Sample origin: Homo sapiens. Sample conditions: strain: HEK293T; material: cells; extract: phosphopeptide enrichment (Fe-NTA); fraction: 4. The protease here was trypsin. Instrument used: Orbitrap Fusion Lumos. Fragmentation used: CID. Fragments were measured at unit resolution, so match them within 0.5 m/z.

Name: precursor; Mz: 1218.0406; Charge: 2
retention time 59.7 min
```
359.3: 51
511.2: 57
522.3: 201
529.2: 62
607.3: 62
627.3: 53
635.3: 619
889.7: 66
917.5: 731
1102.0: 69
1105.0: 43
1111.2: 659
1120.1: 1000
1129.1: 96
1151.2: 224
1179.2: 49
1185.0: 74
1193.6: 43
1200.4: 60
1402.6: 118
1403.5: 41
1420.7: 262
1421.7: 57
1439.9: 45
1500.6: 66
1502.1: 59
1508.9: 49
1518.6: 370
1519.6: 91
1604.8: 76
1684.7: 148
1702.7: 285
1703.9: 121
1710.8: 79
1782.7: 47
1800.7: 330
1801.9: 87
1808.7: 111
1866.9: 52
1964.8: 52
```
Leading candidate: [TMT6plex]-EYIPGQPPLSQS[Phospho]SDSS[Phospho]PTR, doubtful, 35%; [TMT6plex]-EYIPGQPPLS[Phospho]QSSDSS[Phospho]PTR, doubtful, 25%; [TMT6plex]-EYIPGQPPLSQSS[Phospho]DSS[Phospho]PTR, doubtful, 20%; [TMT6plex]-EYIPGQPPLSQS[Phospho]SDS[Phospho]SPTR, doubtful, 5%; something else, doubtful, 15%
Too few site-determining ions to place the modification firmly.
Source protein: Bifunctional glutamate/proline--tRNA ligase (EPRS1, P07814); Protein positions: 871-889; Observed mass: 2434.067 Da
Assignments for the leading candidate:
```
359.3: 51 "b1"
511.2: 57 "unknown"
522.3: 201 "b2"
529.2: 62 "y5-H3PO4"
607.3: 62 "a3"
627.3: 53 "y5"
635.3: 619 "b3"
889.7: 66 "unknown"
917.5: 731 "b6"
1102.0: 69 "unknown"
1105.0: 43 "unknown"
1111.2: 659 "unknown"
1120.1: 1000 "unknown"
1129.1: 96 "unknown"
1151.2: 224 "unknown"
1179.2: 49 "unknown"
1185.0: 74 "unknown"
1193.6: 43 "unknown"
1200.4: 60 "unknown"
1402.6: 118 "unknown"
1403.5: 41 "unknown"
1420.7: 262 "y13-H3PO4"
1421.7: 57 "unknown"
1439.9: 45 "b11"
1500.6: 66 "y13-H2O"
1502.1: 59 "unknown"
1508.9: 49 "b12-H3PO4"
1518.6: 370 "y13"
1519.6: 91 "y13 13C"
1604.8: 76 "unknown"
1684.7: 148 "unknown"
1702.7: 285 "y16-H3PO4"
1703.9: 121 "y16-H3PO4 13C"
1710.8: 79 "b14-H3PO4"
1782.7: 47 "y16-H2O"
1800.7: 330 "y16"
1801.9: 87 "unknown"
1808.7: 111 "b14"
1866.9: 52 "unknown"
1964.8: 52 "b16-H3PO4"
```